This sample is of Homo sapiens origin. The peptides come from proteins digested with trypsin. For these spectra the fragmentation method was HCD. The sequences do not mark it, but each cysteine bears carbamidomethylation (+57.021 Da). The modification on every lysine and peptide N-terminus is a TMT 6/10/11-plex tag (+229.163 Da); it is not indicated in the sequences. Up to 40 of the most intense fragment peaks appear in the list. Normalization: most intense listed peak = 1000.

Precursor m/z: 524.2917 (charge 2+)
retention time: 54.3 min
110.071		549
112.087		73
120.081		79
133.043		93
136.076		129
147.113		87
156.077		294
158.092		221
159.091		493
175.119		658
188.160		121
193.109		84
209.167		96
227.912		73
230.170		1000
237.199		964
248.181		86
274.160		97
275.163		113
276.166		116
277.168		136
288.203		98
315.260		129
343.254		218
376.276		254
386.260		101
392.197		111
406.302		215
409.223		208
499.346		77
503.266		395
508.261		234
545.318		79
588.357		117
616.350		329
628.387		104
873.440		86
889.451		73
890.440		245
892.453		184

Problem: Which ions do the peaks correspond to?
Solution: 112.087 is immonium R-NH3, 158.092 is y1-NH3, 159.091 is immonium W, 175.119 is y1, 230.170 is cleaved tag, 503.266 is b3, 545.318 is y4, 588.357 is a4, 616.350 is b4

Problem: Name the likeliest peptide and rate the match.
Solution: SGEIWAR
Reliability: 90%
Other contenders: none

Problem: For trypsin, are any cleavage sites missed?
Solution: No site was missed.